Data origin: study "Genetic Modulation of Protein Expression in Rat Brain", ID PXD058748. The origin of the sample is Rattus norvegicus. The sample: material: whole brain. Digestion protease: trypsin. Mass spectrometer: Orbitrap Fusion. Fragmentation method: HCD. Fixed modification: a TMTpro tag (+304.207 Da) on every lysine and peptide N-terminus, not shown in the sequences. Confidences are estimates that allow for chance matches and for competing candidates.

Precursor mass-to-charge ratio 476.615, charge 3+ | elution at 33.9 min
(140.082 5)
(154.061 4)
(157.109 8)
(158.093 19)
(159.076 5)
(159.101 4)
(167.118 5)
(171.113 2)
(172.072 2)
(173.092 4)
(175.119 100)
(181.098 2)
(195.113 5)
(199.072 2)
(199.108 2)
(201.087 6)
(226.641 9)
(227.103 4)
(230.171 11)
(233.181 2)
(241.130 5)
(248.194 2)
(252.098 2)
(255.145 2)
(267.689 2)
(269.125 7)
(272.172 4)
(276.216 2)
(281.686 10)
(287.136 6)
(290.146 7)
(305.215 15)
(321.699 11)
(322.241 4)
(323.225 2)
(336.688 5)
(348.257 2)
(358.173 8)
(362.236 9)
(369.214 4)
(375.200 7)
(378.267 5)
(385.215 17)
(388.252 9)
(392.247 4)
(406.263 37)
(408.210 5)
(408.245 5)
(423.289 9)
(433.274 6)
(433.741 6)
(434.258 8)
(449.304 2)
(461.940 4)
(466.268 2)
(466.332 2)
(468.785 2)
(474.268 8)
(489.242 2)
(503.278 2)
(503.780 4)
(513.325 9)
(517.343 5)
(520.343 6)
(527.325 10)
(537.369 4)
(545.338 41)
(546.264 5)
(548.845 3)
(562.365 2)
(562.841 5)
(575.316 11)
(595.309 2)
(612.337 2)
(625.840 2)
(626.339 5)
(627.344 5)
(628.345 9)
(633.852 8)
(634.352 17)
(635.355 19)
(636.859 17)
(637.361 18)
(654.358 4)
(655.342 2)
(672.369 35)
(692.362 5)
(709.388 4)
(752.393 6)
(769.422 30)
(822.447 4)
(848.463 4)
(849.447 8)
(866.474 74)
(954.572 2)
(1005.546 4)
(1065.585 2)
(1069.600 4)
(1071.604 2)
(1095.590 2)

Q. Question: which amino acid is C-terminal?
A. It is arginine (R).

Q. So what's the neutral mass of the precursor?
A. Evaluating 3 × (m/z − 1.00728) gives 1426.823 Da.

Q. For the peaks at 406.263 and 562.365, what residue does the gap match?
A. The step is 156.102; arginine (R) has residue mass 156.101 and matches it.

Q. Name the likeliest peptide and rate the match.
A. TRPPPTVAER
Probability: 0.99

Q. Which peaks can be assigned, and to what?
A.
- y1-H2O, 157.109
- y1-NH3, 158.093
- internal PP-CO, 167.118
- internal VA, 171.113
- internal AE-CO, 173.092
- y1, 175.119
- internal PT-H2O, 181.098
- internal PP, 195.113
- internal PT, 199.108
- internal AE, 201.087
- b2 2+, 281.686
- y2-NH3, 287.136
- whole tag, 305.215
- b3-NH3 2+, 321.699
- y6 2+, 336.688
- y3-NH3, 358.173
- internal PTVA, 369.214
- y3, 375.200
- a1, 378.267
- y7 2+, 385.215
- b1, 406.263
- y8 2+, 433.741
- internal PPTVA, 466.268
- b6-H2O 2+, 468.785
- y4, 474.268
- y9-NH3 2+, 503.278
- b7 2+, 527.325
- b2-NH3, 545.338
- b2, 562.365
- b8 2+, 562.841
- y5, 575.316
- internal PPTVAE, 595.309
- y6-H2O, 654.358
- y6-NH3, 655.342
- y6, 672.369
- y7-NH3, 752.393
- y7, 769.422
- y8-H2O, 848.463
- y8-NH3, 849.447
- y8, 866.474
- b6, 954.572
- y9-NH3, 1005.546